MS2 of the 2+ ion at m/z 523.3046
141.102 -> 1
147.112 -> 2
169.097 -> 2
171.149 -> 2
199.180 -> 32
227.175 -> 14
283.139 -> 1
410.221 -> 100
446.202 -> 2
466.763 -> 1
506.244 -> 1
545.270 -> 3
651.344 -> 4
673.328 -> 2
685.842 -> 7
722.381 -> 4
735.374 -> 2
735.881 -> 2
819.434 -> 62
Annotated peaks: 147.112 = y1 | 651.344 = y5 | 722.381 = y6 | 819.434 = y7 | 410.221 = y7++ | 466.763 = y8++ | 227.175 = b2 | 199.180 = a2 | 141.102 = int. PA-CO | 169.097 = int. PA | 283.139 = int. PAN | 446.202 = int. PANY | 545.270 = int. PANYV | 673.328 = int. PANYVQ
Call: IIPANYVQK, 0.99
PTMs: none
Chemical formula: C49H80N12O13
Monoisotopic mass: 1044.5968 Da
Mass error: -2.0 ppm
Protein: Tyrosine-protein kinase CSK (CSK, P41240)
Organism: Homo sapiens
Observed mass: 1044.595 Da

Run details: Material from Homo sapiens was analysed. Fragmentation used: HCD.